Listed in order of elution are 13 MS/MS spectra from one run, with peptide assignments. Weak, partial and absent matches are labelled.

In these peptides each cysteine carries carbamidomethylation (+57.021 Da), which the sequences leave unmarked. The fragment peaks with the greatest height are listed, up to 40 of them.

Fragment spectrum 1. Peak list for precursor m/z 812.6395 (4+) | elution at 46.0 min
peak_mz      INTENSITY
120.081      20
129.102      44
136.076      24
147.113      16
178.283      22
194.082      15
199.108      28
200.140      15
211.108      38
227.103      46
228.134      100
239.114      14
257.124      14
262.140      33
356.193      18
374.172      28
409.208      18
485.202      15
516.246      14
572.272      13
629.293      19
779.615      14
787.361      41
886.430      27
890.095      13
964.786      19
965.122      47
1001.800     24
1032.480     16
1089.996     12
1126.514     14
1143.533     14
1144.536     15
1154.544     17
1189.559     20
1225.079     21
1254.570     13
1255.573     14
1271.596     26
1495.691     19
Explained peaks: y1 +K = 147.113; y2 +D = 262.140; y3 +F = 409.208; y4 +Y = 572.272; y5 +G = 629.293; y7 +GT = 787.361; y8 +V = 886.430; y10 +QE = 1143.533; y11 +Q = 1271.596; y13 +SH = 1495.691; y26+++ = 964.786; b2 +VQ = 228.134; b3 +Q = 356.193; y1-H2O = 129.102; y10-NH3 = 1126.514; y11-NH3 = 1254.570; y20-H2O++ = 1144.536; b2-NH3 = 211.108; a2 = 200.140; internal-PE-CO = 199.108; internal-PE = 227.103; internal-QQ = 257.124; internal-PEF = 374.172; internal-PEFAA = 516.246; immonium F = 120.081; immonium Y = 136.076; y26+++ M+1 = 965.122; y11-NH3 M+1 = 1255.573
Possible identities:
1) VQQPEFAAAKDGYTFVSHQQEVGTGYFDK | 90%
Calculated monoisotopic mass: 3246.5258 Da
Intensity explained: 78%
Protein's organism: Escherichia coli

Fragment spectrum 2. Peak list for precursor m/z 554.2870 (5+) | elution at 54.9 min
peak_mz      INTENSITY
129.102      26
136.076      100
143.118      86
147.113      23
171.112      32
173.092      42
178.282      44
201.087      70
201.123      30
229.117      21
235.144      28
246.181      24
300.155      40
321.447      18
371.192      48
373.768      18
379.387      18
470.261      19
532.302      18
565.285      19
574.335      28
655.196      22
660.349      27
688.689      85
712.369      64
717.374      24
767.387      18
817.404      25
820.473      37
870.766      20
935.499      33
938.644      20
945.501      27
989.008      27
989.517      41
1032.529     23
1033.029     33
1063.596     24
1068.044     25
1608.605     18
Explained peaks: y1 +K = 147.113; y2 +V = 246.181; y5 +AAW = 574.335; y7 +FV = 820.473; y8 +D = 935.499; y9 +K = 1063.596; y9++ = 532.302; y16++ = 945.501; y17++ +S = 989.008; y18++ +S = 1032.529; y18+++ = 688.689; y19++ +A = 1068.044; y19+++ = 712.369; b2 +AV = 171.112; b4 +AE = 371.192; b5 +V = 470.261; y1-H2O = 129.102; a2 = 143.118; internal-AE-CO = 173.092; internal-AE = 201.087; internal-EV-CO = 201.123; internal-EV = 229.117; internal-VAE = 300.155; immonium Y = 136.076; y17++ M+1 = 989.517; y18++ M+1 = 1033.029
Possible identities:
1) AVAEVYASSDAHEKFVKDFVAAWVK | 98%
Calculated monoisotopic mass: 2766.4017 Da
Intensity explained: 76%
Protein's organism: Escherichia coli

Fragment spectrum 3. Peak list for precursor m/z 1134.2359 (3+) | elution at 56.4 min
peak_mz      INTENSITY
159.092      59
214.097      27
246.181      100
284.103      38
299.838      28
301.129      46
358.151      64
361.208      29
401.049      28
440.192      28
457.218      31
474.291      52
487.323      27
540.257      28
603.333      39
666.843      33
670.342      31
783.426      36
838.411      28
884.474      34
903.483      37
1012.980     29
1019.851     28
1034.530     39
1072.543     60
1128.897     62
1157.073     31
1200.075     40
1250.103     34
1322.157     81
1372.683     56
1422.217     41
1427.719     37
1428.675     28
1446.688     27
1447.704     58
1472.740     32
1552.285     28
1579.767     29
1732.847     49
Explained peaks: y2 +VK = 246.181; y3 +D = 361.208; y4 +I = 474.291; y5 +E = 603.333; y8 +NSV = 903.483; y11++ +KDW = 666.843; y12 +D = 1447.704; y14++ +EV = 838.411; y15 +G = 1732.847; y23++ = 1322.157; y24++ +T = 1372.683; y25++ +V = 1422.217; y26++ +T = 1472.740; b2 +WN = 301.129; b3 +G = 358.151; b4 +V = 457.218; b13 = 1427.719; b2-NH3 = 284.103; b4-NH3 = 440.192; b5-H2O = 540.257; internal-PKDTVE = 670.342; immonium W = 159.092
Possible identities:
1) WNGVTVTPKDTVEIQGEVDKDWNSVEIDVK | 99%
Calculated monoisotopic mass: 3399.6834 Da
Intensity explained: 62%
Protein's organism: Escherichia coli

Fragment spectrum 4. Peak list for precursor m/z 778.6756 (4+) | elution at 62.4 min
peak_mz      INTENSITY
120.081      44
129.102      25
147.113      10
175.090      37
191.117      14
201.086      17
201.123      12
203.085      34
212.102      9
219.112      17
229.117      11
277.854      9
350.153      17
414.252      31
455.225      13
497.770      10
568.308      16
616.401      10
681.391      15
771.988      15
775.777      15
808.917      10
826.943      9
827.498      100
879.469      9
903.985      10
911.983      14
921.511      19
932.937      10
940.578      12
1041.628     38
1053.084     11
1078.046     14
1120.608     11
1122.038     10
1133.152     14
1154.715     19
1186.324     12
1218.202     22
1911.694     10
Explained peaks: y1 +K = 147.113; y5 = 616.401; y7 +PN = 827.498; y7++ = 414.252; y8 +I = 940.578; y9 +T = 1041.628; y10 +I = 1154.715; y25+++ = 921.511; b2 +MA = 203.085; b3 +F = 350.153; y1-H2O = 129.102; b20-NH3++ = 1078.046; a2 = 175.090; internal-AF-CO = 191.117; internal-AE = 201.086; internal-LS = 201.123; internal-PN = 212.102; internal-AF = 219.112; internal-PNDK = 455.225; internal-PNDKL = 568.308; internal-PNDKLL = 681.391; immonium F = 120.081
Possible identities:
1) MAFAEQGITELSKHVDSLITIPNDKLLK | 90%
Calculated monoisotopic mass: 3110.6686 Da
Intensity explained: 71%
Protein's organism: Escherichia coli

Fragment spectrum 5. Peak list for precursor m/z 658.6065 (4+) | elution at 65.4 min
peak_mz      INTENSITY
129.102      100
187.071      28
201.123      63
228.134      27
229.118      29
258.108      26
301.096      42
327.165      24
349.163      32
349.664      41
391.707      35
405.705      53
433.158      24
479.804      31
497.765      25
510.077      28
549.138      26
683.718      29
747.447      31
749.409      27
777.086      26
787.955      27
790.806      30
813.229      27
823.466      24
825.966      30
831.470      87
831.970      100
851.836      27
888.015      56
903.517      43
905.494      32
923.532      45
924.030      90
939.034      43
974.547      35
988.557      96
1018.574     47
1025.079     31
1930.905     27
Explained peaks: y8 = 905.494; y9 +L = 1018.574; y14++ = 787.955; y15++ +S = 831.470; y16++ +I = 888.015; y17++ +A = 923.532; b2 +AD = 187.071; y1-H2O = 129.102; y15++ M+1 = 831.970; y17++ M+1 = 924.030
Possible identities:
1) ADVQGSVEAISDSLLKLSTDEVKVK | 90%
Calculated monoisotopic mass: 2630.4014 Da
Intensity explained: 37%
Protein's organism: Escherichia coli

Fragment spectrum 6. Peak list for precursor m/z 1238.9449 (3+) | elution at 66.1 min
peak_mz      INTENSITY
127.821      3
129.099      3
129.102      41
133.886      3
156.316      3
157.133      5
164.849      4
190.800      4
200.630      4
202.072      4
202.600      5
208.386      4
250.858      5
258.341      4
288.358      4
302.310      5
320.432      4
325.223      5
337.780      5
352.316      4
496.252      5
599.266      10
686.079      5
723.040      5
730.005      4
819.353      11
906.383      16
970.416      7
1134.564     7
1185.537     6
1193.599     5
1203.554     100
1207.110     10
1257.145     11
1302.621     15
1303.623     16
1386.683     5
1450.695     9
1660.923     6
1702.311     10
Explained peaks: y5 = 599.266; y7 +GY = 819.353; y8 +S = 906.383; y11 +PTV = 1203.554; y12 +V = 1302.621; b21++ = 1207.110; y1-H2O = 129.102; y11-H2O = 1185.537; a2 = 157.133; internal-KPV = 325.223; y12 M+1 = 1303.623
Possible identities:
1) AIKPVYDVFKEAGIQFDESQFVPTVSGYYSDSK | 60%

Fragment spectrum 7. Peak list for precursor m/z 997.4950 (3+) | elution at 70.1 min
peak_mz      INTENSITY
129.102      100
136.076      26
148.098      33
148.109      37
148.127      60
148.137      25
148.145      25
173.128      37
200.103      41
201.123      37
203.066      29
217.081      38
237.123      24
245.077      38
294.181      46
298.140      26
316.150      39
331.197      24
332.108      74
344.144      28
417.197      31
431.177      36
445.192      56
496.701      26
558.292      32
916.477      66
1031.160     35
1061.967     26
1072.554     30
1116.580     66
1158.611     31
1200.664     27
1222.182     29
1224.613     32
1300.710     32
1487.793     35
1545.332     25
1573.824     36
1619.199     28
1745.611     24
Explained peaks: y2 +KF = 294.181; y4 +TY = 558.292; y8 = 916.477; y12 = 1300.710; y14 +SW = 1573.824; y19++ = 1072.554; b2 +LS = 201.123; b3 +D = 316.150; b4 +E = 445.192; b3-H2O = 298.140; a2 = 173.128; a4 = 417.197; internal-SDE = 332.108; internal-DEV = 344.144; internal-SDEV = 431.177; immonium Y = 136.076
Possible identities:
1) LSDEVTDSPMVDKSWTGLISTGITYKF | 90%
Calculated monoisotopic mass: 2989.4631 Da
Intensity explained: 42%
Protein's organism: Escherichia coli

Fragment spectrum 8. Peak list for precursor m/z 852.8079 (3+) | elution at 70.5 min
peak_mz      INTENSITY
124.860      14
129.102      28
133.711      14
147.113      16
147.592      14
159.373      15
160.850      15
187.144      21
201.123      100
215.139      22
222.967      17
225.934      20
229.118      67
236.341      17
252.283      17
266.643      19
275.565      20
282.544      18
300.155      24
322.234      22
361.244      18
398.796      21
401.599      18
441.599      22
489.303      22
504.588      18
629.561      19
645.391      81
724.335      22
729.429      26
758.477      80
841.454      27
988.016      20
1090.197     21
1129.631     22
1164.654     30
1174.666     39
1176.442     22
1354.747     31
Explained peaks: y1 +K = 147.113; y3 +TL = 361.244; y4 +Q = 489.303; y6 +GV = 645.391; y7 +I = 758.477; y11 = 1174.666; y22++ = 1164.654; b2 +DI = 229.118; b3 +A = 300.155; b8 = 841.454; y1-H2O = 129.102; a2 = 201.123; internal-TL-CO = 187.144; internal-TL = 215.139
Possible identities:
1) DIANTGLRPVMTLSSEIIGVQTLK | 90%
Calculated monoisotopic mass: 2555.3993 Da
Intensity explained: 54%
Protein's organism: Escherichia coli

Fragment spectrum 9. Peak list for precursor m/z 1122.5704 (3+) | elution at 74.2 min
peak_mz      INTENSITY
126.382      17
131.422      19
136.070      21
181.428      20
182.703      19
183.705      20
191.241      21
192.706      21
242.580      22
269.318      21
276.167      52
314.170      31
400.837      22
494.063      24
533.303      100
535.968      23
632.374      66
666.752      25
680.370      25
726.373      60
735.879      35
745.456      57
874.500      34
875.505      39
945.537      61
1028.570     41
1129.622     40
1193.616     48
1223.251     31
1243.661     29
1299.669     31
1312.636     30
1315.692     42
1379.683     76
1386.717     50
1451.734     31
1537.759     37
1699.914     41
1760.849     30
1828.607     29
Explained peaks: y2 +TR = 276.167; y5 +SAV = 533.303; y6 +V = 632.374; y7 +I = 745.456; y8 +E = 874.500; y9 +A = 945.537; y11 +TM[+15.9949] = 1193.616; y13 +GE = 1379.683; y15 +SA = 1537.759; b10 = 1028.570; b13 +DVG = 1299.669; b14 +S = 1386.717; b17 +TLV = 1699.914; y11-CH4SO = 1129.622; y13-CH4SO = 1315.692; b7-H2O = 726.373; internal-VDV = 314.170
Possible identities:
1) SLIEDSVGKVDVGSTLVESAGETM[+15.9949]AEIVSAVTR | 90%
Calculated monoisotopic mass: 3364.6919 Da
Intensity explained: 60%
Protein's organism: Escherichia coli

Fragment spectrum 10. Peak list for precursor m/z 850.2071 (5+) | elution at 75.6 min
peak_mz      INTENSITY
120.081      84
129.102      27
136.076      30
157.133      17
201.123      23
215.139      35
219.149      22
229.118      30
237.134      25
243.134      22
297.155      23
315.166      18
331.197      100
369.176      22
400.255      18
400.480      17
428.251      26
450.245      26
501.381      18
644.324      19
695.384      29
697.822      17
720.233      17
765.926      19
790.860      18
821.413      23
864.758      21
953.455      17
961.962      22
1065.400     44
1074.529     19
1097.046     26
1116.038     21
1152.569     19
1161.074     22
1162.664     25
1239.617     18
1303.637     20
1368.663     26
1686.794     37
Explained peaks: y3 +PSK = 331.197; y6 +NIH = 695.384; y14 = 1686.794; y16++ +HV = 961.962; y20++ = 1161.074; y23++ +EGV = 1303.637; b2 +VT = 201.123; b3 +N = 315.166; b4 +L = 428.251; b6 +TD = 644.324; y1-H2O = 129.102; y4-H2O = 450.245; y16-NH3++ = 953.455; b3-H2O = 297.155; a4 = 400.255; internal-LT = 215.139; internal-VE = 229.118; internal-VH = 237.134; internal-EI = 243.134; immonium F = 120.081; immonium Y = 136.076
Possible identities:
1) VTNLTDYGCFVEIEEGVEGLVHVSEMDWTNKNIHPSK | 90%
Calculated monoisotopic mass: 4245.9987 Da
Intensity explained: 61%
Protein's organism: Escherichia coli

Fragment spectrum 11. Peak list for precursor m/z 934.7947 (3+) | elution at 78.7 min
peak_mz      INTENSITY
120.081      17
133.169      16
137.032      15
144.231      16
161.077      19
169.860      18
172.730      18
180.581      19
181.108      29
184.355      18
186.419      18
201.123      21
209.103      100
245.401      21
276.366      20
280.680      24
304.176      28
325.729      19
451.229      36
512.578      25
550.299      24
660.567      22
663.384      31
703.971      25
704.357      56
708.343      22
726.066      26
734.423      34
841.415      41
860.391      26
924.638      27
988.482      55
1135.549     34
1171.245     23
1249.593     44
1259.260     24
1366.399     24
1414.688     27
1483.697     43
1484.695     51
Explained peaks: y6 = 704.357; y7 +H = 841.415; y8 +F = 988.482; y9 +F = 1135.549; y10 +N = 1249.593; y12 +SF = 1483.697; b2 +HA = 209.103; b4 +IE = 451.229; b5 +V = 550.299; b6 +L = 663.384; b7 +A = 734.423; b3-H2O = 304.176; a2 = 181.108; internal-IS = 201.123; immonium F = 120.081; y12 M+1 = 1484.695
Possible identities:
1) HAIEVLADVEEISFNFFHSEDVVR | 90%
Calculated monoisotopic mass: 2801.3661 Da
Intensity explained: 56%
Protein's organism: Escherichia coli

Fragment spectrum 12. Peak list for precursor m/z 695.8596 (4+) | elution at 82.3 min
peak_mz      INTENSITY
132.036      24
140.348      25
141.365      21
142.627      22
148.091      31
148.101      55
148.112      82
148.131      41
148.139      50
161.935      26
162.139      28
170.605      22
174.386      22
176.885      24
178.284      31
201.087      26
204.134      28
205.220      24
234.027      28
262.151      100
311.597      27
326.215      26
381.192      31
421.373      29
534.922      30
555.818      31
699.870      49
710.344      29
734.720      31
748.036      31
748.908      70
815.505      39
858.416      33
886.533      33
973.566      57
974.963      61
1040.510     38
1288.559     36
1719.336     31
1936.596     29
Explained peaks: y2 +SR = 262.151; y7 = 815.505; y8 +A = 886.533; y9 +S = 973.566; y10++ +H = 555.818; y14++ = 748.908; b7 = 710.344; b19-NH3++ = 974.963
Possible identities:
1) DLSHGLSFAEQVVSEAHSAIVILDSR | 90%
Calculated monoisotopic mass: 2779.4141 Da
Intensity explained: 29%
Protein's organism: Escherichia coli

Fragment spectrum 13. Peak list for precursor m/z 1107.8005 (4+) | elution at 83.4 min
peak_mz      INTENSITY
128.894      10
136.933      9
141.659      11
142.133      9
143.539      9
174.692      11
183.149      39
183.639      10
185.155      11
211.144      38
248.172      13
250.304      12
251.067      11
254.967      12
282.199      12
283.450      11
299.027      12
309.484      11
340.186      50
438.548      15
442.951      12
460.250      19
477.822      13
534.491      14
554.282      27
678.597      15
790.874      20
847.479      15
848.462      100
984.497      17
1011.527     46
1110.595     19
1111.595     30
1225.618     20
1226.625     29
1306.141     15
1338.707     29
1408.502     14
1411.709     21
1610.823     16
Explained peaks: y4 = 460.250; y7 +PYK = 848.462; y8 +Y = 1011.527; y9 +V = 1110.595; y10 +D = 1225.618; y11 +I = 1338.707; y17++ = 984.497; y23++ = 1306.141; internal-PIE = 340.186; internal-PIEVD = 554.282; y10 M+1 = 1226.625
Possible identities:
1) IAPIFFNTM[+15.9949]EDAGALPIEVDVSNLNMGDVIDVYPYKGEVR | 55%

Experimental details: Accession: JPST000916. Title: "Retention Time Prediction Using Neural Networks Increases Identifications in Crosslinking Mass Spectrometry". Sample organism: Escherichia coli. Conditions of this sample: material: Fanconi anaemia monoubiquitin ligase complex; extract: SCX fractionation; fraction: SCX 25 to 28. Digestion was done with trypsin. The peptides were measured on Q Exactive.